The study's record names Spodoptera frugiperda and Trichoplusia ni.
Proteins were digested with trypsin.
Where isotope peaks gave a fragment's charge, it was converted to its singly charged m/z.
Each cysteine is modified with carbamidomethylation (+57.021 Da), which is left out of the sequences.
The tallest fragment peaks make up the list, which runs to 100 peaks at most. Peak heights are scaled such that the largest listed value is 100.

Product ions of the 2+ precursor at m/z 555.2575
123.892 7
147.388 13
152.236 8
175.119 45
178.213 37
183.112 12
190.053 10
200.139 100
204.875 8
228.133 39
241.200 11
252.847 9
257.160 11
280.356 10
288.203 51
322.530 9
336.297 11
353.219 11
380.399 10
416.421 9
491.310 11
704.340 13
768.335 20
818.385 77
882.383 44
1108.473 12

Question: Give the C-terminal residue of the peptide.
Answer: R = arginine.

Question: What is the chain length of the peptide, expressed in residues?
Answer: Residue count: 9.

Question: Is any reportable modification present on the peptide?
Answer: Yes. Modification(s): oxidation on M5 and oxidation on M6.

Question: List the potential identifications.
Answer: NLNAM(+15.99)M(+15.99)DIR (confidence 99%)

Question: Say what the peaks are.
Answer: 175.119 [y1+] | 200.139 [a2+] | 228.133 [b2+] | 288.203 [y2+] | 704.340 [y6-CH4SO+] | 768.335 [y6+] | 818.385 [y7-CH4SO+] | 882.383 [y7+]

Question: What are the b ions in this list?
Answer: b2.